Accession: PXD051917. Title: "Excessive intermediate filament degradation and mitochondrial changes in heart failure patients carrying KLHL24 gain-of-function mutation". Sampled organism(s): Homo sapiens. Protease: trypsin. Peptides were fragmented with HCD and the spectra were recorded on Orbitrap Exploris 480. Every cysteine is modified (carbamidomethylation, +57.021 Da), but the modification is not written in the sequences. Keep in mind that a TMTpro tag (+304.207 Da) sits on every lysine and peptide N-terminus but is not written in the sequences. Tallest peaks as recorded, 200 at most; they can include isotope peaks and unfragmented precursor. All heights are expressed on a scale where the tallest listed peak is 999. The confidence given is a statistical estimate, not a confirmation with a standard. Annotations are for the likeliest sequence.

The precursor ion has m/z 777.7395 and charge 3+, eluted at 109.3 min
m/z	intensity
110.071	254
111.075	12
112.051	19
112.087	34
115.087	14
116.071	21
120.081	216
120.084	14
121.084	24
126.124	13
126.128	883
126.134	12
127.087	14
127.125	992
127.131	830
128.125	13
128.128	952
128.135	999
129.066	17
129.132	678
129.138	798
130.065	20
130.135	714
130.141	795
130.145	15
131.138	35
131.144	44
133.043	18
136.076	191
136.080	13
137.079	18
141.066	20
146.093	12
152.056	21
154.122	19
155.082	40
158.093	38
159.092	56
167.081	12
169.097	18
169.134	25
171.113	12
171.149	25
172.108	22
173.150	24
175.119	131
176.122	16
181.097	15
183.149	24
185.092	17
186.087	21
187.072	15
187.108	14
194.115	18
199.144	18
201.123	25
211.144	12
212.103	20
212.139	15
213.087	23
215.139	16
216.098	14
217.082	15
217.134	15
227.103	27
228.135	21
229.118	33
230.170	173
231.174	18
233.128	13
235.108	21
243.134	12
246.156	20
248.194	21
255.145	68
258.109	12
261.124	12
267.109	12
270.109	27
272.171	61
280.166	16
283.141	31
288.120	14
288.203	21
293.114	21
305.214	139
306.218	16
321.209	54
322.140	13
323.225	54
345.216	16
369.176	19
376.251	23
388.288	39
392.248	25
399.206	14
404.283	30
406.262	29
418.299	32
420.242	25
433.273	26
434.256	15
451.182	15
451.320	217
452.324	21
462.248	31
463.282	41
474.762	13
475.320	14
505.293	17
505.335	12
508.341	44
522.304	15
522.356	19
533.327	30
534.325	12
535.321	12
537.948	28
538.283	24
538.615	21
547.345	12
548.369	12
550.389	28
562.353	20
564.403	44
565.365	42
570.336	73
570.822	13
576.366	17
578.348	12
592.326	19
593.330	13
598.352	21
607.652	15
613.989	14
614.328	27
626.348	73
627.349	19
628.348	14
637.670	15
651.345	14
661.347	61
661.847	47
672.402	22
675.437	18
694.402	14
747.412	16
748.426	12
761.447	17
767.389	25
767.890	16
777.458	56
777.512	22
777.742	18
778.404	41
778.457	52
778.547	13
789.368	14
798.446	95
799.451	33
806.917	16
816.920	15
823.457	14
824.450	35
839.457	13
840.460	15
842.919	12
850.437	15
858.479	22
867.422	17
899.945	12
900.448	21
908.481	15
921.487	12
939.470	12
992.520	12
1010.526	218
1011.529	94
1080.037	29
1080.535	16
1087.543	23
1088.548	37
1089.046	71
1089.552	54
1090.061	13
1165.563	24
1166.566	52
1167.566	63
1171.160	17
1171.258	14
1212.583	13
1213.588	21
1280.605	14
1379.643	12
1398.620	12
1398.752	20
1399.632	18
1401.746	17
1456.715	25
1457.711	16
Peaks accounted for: y1+ +R (175.12) | y2+ +P (272.17) | y5+ +GQL (570.34) | y7+ +VE (798.45) | y9+ +PD (1010.53) | y11+ +SD (1212.58) | y13+ +PF (1456.72) | y15++ +RW (899.95) | b1+ +L (418.30) | b2+ +D (533.33) | b3++ +R (345.22) | b8++ (661.35) | b10++ +PD (767.39) | b11++ +V (816.92) | y1-NH3+ (158.09) | y2-NH3+ (255.15) | y9-H2O+ (992.52) | b3-NH3+ (672.40) | b4-NH3+ (858.48) | a2+ (505.34) | prec+++ (777.74) | imm(R-NH3) (112.09) | imm(F) (120.08) | imm(W) (159.09) | cleaved tag (305.21) | reporter ion (126.12) | reporter ion (126.13) | reporter ion (126.13) | reporter ion (127.13) | reporter ion (127.13) | reporter ion (128.13) | reporter ion (128.13) | reporter ion (128.14) | reporter ion (129.13) | reporter ion (129.14) | reporter ion (130.14) | reporter ion (130.14) | reporter ion (130.15) | reporter ion (131.14) | reporter ion (131.14) | imm(F) 13C (121.08) | y1+ 13C (176.12) | cleaved tag 13C (306.22) | b8++ 13C (661.85) | b10++ 13C (767.89) | y7+ 13C (799.45) | y15++ 13C (900.45) | y9+ 13C (1011.53) | y13+ 13C (1457.71)
Rank 1: LDRWPFSDPDVEGQLPR, probability 99%
Mods: only the fixed ones | Precursor mass error: -0.6 ppm | Explained intensity: 70% | Backbone bonds with an ion: 11 of 16 | Taxon: Homo sapiens | Observed mass: 2330.197 Da | Residues the ladder does not order: P5-F6, S7-D8, P9-D10, G13-L15